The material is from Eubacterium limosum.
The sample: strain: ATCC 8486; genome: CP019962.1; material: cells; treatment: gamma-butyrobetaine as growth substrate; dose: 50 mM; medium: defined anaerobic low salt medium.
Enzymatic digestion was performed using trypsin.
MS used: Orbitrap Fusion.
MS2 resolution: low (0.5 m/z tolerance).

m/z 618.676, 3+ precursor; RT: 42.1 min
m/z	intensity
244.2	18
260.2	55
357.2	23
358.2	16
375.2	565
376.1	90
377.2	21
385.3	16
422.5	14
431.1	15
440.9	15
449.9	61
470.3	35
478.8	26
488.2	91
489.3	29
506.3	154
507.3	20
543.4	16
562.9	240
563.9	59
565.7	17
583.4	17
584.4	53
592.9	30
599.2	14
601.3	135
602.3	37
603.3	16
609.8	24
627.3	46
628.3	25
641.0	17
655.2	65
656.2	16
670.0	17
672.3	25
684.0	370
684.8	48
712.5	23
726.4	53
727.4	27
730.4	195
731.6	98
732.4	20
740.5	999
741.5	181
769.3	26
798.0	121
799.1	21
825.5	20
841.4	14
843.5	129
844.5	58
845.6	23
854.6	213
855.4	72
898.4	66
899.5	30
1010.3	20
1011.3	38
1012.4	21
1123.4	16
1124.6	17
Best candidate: N(deam)KLDPEAEILEILDIK (confidence 98%)
Chemical formula: C83H140N18O29
Theoretical neutral mass: 1853.0034 Da
Intensity explained: 78%
Cleavages seen: 9 of 15
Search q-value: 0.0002
From protein: Ig-like domain-containing protein (PTZ04_20525, A0ABT5UUK4)
Protein positions: 327-342
Measured neutral mass: 1853.006 Da
Ion assignments: 740.5 b13^2+; 375.2 y3; 684.0 b12^2+; 562.9 b10^2+; 854.6 b15^2+; 730.4 y6; 506.3 b9^2+; 601.3 y5; 843.5 y7; 798.0 b14^2+; 731.6 y6 iso1; 488.2 y4; 376.1 y3 iso1; 898.4 b8; 449.9 b8^2+; 844.5 y7 iso1; 260.2 y2; 584.4 y5-NH3; 627.3 b11^2+; 1011.3 b9; 602.3 y5 iso1; 899.5 b8 iso1; 489.3 y4 iso1; 769.3 b7; 478.8 y8^2+; 1012.4 b9 iso1